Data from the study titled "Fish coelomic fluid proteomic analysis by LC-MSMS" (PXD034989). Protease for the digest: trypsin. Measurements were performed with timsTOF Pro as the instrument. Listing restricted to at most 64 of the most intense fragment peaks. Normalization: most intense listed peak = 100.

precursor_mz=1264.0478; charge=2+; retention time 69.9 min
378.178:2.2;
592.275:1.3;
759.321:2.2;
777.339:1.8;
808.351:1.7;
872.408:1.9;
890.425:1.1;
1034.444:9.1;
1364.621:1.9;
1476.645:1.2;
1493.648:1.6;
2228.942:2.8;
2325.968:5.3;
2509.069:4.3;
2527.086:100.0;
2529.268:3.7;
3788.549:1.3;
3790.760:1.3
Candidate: EAVTDNFLC[+57.0215]SGGIEPETDDVAC[+57.0215]K - 0.90
Matched intensity: 87% | Measured neutral mass: 2526.081 Da
Matched peaks: {"y3": 378.18, "y5": 592.28, "b7-H2O": 759.32, "b7": 777.34, "y7": 808.35, "b8-H2O": 872.41, "b8": 890.43, "y9": 1034.44, "b13": 1364.62, "b14-NH3": 1476.65, "b14": 1493.65, "precursor": 2527.09}